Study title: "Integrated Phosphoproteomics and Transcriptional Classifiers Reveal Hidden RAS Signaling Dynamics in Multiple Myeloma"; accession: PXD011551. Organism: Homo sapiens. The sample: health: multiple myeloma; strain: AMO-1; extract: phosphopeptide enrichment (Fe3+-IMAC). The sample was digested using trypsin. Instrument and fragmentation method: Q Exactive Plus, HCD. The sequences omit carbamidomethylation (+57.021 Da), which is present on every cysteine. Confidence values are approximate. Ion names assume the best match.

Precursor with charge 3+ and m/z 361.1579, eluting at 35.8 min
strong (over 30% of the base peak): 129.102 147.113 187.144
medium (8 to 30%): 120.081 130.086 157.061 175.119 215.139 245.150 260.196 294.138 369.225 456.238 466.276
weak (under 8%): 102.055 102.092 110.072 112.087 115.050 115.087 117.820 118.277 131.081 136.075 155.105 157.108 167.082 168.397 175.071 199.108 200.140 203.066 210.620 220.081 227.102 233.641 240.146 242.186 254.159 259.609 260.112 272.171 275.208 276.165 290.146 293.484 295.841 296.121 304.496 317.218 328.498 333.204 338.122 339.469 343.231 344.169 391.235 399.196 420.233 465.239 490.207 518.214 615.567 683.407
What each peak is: y1+ +R 175.12, y2+ +P 272.17, y3+ +P 369.23, y4+ +P 466.28, y4++ 233.64, b2+ +RT[+79.9663] 338.12, y1-H2O+ 157.11, y2-H2O+ 254.16, b2-H3PO4+ 240.15, b4-H3PO4+ 518.21, b4-H3PO4++ 259.61, prec-H3PO4+++ 328.50, imm R-NH3 112.09
Sequences that fit:
1. RT[+79.9663]PT[+79.9663]PPPR (prob. 0.90)
Modifications: phosphorylation on T2 and phosphorylation on T4
Elemental formula: C40H70N14O17P2
Theoretical neutral mass: 1080.4519 Da
Error: +0.0 ppm
Explained intensity: 16%
Cleavages seen: 5 of 7
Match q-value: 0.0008
Source protein: Serine/arginine repetitive matrix protein 1 (SRRM1, Q8IYB3)
Residues: 571-578
Species: Homo sapiens
Neutral mass: 1080.452 Da